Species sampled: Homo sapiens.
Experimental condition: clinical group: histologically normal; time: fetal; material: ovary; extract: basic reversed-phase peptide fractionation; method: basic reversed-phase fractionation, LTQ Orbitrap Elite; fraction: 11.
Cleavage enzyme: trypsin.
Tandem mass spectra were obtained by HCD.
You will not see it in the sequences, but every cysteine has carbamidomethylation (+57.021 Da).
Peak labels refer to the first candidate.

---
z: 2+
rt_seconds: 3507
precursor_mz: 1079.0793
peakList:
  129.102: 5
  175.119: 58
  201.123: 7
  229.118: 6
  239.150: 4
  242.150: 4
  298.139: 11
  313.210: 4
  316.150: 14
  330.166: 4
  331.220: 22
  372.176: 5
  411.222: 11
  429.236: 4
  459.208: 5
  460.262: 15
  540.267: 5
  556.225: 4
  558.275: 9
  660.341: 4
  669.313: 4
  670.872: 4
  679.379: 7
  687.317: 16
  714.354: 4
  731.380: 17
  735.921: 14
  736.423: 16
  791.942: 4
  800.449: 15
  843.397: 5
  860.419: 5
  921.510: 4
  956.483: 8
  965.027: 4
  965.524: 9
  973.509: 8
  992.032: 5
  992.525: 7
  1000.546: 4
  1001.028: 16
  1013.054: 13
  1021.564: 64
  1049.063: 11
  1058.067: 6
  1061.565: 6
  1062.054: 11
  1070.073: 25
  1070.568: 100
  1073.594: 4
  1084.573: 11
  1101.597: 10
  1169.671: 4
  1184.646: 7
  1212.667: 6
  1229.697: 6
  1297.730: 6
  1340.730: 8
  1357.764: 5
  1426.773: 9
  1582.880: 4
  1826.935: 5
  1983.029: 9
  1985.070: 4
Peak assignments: 175.119 (y1+), 331.220 (y2+), 460.262 (y3+), 660.341 (y5+), 731.380 (y6+), 860.419 (y7+), 973.509 (y8+), 1101.597 (y9+), 1229.697 (y10+), 1357.764 (y11+), 679.379 (y11++), 735.921 (y12++), 800.449 (y13++), 921.510 (y15++), 965.027 (y16++), 1021.564 (y17++), 229.118 (b2+), 316.150 (b3+), 429.236 (b4+), 558.275 (b5+), 687.317 (b6+), 1184.646 (b10+), 1297.730 (b11+), 1426.773 (b12+), 1826.935 (b16+), 1983.029 (b17+), 992.032 (b17++), 313.210 (y2-H2O+), 714.354 (y6-NH3+), 843.397 (y7-NH3+), 956.483 (y8-NH3+), 1084.573 (y9-NH3+), 1212.667 (y10-NH3+), 1340.730 (y11-NH3+), 670.872 (y11-NH3++), 1013.054 (y17-NH3++), 298.139 (b3-H2O+), 411.222 (b4-H2O+), 540.267 (b5-H2O+), 669.313 (b6-H2O+), 201.123 (a2+), 1070.073 (prec-H2O++), 1070.568 (prec-NH3++), 242.150 (int. IQ), 330.166 (int. SLE), 372.176 (int. LEE), 459.208 (int. SLEE), 736.423 (y12++ isotope), 965.524 (y16++ isotope)
ID: DLSLEEIQKKLEAAEERR, probability 99%
Modifications: none
Chemical formula: C91H157N27O33
Precursor error: +0.2 ppm
Bonds covered: 16 of 17
Order not fixed by the main ion series: A14-E15